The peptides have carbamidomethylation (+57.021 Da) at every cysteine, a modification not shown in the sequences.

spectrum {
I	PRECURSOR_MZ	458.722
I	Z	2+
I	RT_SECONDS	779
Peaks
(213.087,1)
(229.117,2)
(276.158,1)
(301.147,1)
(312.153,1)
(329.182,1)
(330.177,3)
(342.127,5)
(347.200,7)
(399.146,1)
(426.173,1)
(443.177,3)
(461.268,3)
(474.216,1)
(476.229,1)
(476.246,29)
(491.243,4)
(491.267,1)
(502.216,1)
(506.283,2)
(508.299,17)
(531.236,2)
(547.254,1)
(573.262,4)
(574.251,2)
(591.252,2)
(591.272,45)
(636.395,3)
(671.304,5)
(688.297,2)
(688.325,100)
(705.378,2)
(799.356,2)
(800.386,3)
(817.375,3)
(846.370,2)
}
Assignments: {"y3": 347.200, "y4": 476.246, "y5": 591.272, "y6": 688.325, "y7": 817.375, "b2": 229.117, "y3-NH3": 330.177, "y5-H2O": 573.262, "y5-NH3": 574.251, "y6-NH3": 671.304, "y7-H2O": 799.356, "PD internal": 213.087, "EPD internal": 342.127, "PDET internal": 443.177}
Leading candidate: VEPDETAR - 99%
Chemical formula: C37H61N11O16; Monoisotopic mass: 915.4298 Da; Source protein: Bifunctional protein PutA (putA, A0A0H3C5Q1); Protein positions: 129-136; Residues the ladder does not order: T6-R8

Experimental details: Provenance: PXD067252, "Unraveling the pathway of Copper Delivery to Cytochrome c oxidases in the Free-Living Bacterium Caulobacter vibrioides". Species: Caulobacter vibrioides NA1000. The sample: strain: NA1000; material: whole cells. Peptides were generated by digestion with trypsin. Recorded on timsTOF Pro.